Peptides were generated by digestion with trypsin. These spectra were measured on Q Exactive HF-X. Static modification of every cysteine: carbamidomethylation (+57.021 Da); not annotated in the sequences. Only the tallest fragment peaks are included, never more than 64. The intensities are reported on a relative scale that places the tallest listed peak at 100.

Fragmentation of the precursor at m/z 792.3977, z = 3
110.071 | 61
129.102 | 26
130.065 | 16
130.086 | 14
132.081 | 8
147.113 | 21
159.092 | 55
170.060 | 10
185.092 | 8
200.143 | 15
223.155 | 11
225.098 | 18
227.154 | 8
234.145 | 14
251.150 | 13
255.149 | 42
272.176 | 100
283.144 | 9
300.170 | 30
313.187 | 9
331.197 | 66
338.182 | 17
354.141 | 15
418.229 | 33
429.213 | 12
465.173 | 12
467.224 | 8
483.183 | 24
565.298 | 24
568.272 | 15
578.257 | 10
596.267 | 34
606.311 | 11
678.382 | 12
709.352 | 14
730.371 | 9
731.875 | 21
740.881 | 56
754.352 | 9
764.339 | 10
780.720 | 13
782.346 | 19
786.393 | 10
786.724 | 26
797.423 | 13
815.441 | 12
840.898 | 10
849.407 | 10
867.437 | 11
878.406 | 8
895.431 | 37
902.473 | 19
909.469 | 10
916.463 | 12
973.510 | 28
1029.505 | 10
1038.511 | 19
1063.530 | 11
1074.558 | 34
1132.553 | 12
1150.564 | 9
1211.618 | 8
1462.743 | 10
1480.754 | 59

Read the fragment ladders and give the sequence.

The precursor, m/z 792.3977 with charge state 3+, has neutral mass 2374.171 Da.

In the y series, reading runs from the C-terminus and begins at water plus a proton (19.018):
y1 147.113: +128.095 = K
y2 234.145: +87.032 = S
y3 331.197: +97.052 = P
y4 418.229: +87.032 = S
y5 565.298: +147.069 = F
y6 678.382: +113.084 = L/I
y7 815.441: +137.059 = H
y8 902.473: +87.032 = S
y9 973.510: +71.037 = A
y10 1074.558: +101.048 = T
y11 1211.618: +137.060 = H
y 1480.754: +269.136 = an unresolved gap
Interval from the last y ion to the full peptide (MH+): 894.42 = an unresolved gap

b series, N-terminal end first, starting from the mass of a proton (1.007):
b2 300.170: +299.163 = possibly L/I + W (order not shown)
b3 429.213: +129.043 = E
b 782.346: +353.133 = an unresolved gap
b 895.431: +113.085 = L/I
b 1063.530: +168.099 = possibly A + P (order not shown)

b 1063.530 plus y 1211.618 differs from the neutral mass plus two protons by 101.04 = T

From these steps alone: [299.163]E[353.133]L[168.099]THTASHLFSPSK. L is written for L/I.

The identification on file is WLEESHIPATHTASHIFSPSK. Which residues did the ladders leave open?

The gap of 299.163 is WL, calculated 299.163.
The gap of 353.133 is ESH, calculated 353.134.
The gap of 168.099 is PA, calculated 168.090.
Its calculated mass is 2374.171 Da, and the precursor gives 2374.171.

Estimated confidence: very strong, 99%
Explained peaks:
- 272.176: a2
- 331.197: y3
- 110.071: Imm-H
- 1480.754: y14
- 740.881: y14 2+
- 159.092: Imm-W
- 895.431: b7
- 1074.558: y10
- 418.229: y4
- 300.170: b2
- 973.510: y9
- 786.724: precursor-NH3 3+
- 129.102: y1-H2O
- 483.183: internal EESH
- 565.298: y5
- 731.875: y14-H2O 2+
- 147.113: y1
- 782.346: b6
- 1038.511: y19 2+
- 902.473: y8
- 225.098: internal SH
- 338.182: internal SHI
- 354.141: internal ESH
- 234.145: y2
- 130.086: y1-NH3
- 251.150: internal HI
- 797.423: y15 2+
- 429.213: b3
- 815.441: y7
- 678.382: y6
- 223.155: internal HI-CO
- 606.311: y11 2+
- 1063.530: b9
- 867.437: a7
- 1462.743: y14-H2O
- 1029.505: y19-H2O 2+
- 786.393: precursor-H2O 3+
- 764.339: b6-H2O
- 909.469: y17 2+
- 849.407: b15 2+
- 730.371: y20 3+
- 754.352: a6
- 313.187: y3-H2O
- 467.224: internal ESHI
- 1211.618: y11
- 185.092: internal SP